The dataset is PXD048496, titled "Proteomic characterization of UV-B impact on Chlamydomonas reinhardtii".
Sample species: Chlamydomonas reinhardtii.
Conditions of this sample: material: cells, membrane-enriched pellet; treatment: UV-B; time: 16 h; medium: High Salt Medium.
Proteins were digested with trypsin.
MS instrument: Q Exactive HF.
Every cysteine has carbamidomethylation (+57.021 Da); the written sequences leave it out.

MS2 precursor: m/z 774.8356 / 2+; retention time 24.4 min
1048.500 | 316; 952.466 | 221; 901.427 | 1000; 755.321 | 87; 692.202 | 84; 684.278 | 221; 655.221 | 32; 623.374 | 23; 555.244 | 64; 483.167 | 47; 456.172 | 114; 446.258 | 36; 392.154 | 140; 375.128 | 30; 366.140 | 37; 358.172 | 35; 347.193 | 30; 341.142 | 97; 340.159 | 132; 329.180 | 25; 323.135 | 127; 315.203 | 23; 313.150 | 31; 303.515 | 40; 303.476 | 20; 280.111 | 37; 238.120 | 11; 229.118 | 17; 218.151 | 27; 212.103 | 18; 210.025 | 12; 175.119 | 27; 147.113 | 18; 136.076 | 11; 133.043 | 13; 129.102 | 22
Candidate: (pyro)-QGATCFPDDQVEAK
Match confidence: firm
Also possible: none close
PTMs: cyclisation to pyroglutamate on the N-terminus
Chemical formula: C65H97N17O25S
Theoretical neutral mass: 1547.6562 Da
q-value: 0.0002
Peaks accounted for:
1048.500 | 316 = y9+; 952.466 | 221 = ?; 901.427 | 1000 = y8+; 755.321 | 87 = ?; 692.202 | 84 = ?; 684.278 | 221 = ?; 655.221 | 32 = ?; 623.374 | 23 = ?; 555.244 | 64 = int PDDQV; 483.167 | 47 = b5-H2O+; 456.172 | 114 = int PDDQ; 446.258 | 36 = y4+; 392.154 | 140 = ?; 375.128 | 30 = ?; 366.140 | 37 = ?; 358.172 | 35 = ?; 347.193 | 30 = y3+; 341.142 | 97 = b4+; 340.159 | 132 = ?; 329.180 | 25 = y3-H2O+; 323.135 | 127 = b4-H2O+; 315.203 | 23 = ?; 313.150 | 31 = a4+; 303.515 | 40 = ?; 303.476 | 20 = ?; 280.111 | 37 = ?; 238.120 | 11 = ?; 229.118 | 17 = int VE; 218.151 | 27 = y2+; 212.103 | 18 = a3+; 210.025 | 12 = ?; 175.119 | 27 = ?; 147.113 | 18 = y1+; 136.076 | 11 = ?; 133.043 | 13 = immonium C(cam); 129.102 | 22 = y1-H2O+